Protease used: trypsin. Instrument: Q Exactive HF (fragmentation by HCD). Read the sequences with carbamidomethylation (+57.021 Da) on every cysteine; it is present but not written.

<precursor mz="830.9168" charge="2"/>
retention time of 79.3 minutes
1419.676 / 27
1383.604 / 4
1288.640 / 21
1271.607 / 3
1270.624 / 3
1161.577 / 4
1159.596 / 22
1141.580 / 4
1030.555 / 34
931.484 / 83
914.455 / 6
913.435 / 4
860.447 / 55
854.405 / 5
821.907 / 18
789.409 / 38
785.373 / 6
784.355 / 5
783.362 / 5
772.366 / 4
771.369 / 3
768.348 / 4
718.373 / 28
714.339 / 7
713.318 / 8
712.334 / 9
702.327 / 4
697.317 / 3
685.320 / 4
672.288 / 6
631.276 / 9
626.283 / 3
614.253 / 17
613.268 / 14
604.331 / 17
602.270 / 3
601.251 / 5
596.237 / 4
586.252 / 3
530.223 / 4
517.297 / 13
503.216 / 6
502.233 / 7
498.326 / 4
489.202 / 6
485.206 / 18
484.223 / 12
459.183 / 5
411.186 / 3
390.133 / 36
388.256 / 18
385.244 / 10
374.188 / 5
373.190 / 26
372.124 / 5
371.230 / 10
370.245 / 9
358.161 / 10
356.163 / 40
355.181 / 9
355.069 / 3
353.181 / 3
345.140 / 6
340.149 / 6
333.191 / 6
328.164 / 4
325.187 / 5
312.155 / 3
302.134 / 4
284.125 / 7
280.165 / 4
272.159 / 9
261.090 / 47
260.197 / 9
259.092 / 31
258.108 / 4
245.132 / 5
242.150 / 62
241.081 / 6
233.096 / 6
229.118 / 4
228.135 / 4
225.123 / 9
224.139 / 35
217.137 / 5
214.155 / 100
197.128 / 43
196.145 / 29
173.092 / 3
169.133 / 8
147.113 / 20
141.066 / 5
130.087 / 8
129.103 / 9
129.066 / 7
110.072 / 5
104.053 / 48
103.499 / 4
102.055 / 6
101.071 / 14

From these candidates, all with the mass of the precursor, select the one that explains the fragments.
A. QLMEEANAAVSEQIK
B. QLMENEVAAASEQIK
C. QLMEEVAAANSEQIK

C, sequence QLMEEVAAANSEQIK.

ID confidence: 0.99
Ion assignments: y1 = 147.113 | y2 = 260.197 | y3 = 388.256 | y4 = 517.297 | y5 = 604.331 | y6 = 718.373 | y7 = 789.409 | y8 = 860.447 | y9 = 931.484 | y10 = 1030.555 | y11 = 1159.596 | y12 = 1288.640 | y13 = 1419.676 | b2 = 242.150 | b3 = 373.190 | b4 = 502.233 | b5 = 631.276 | y1-H2O = 129.103 | y1-NH3 = 130.087 | y3-H2O = 370.245 | y3-NH3 = 371.230 | y9-NH3 = 914.455 | y11-H2O = 1141.580 | y12-H2O = 1270.624 | y12-NH3 = 1271.607 | b2-H2O = 224.139 | b2-NH3 = 225.123 | b3-H2O = 355.181 | b3-NH3 = 356.163 | b4-H2O = 484.223 | b4-NH3 = 485.206 | b5-H2O = 613.268 | b5-NH3 = 614.253 | b6-H2O = 712.334 | b6-NH3 = 713.318 | b7-NH3 = 784.355 | b8-H2O = 854.405 | a1 = 101.071 | a2 = 214.155 | prec-H2O²⁺ = 821.907 | internal LM-CO = 217.137 | internal EV = 229.118 | internal ME-CO = 233.096 | internal EE-H2O = 241.081 | internal LM = 245.132 | internal EQ = 258.108 | internal EE = 259.092 | internal ME = 261.090 | internal AAAN = 328.164 | internal EEV-H2O = 340.149 | internal SEQ = 345.140 | internal EEV = 358.161 | internal MEE-H2O = 372.124 | internal MEE = 390.133 | internal NSEQ = 459.183 | internal MEEV = 489.202 | internal LMEE = 503.216 | immonium E = 102.055 | immonium M = 104.053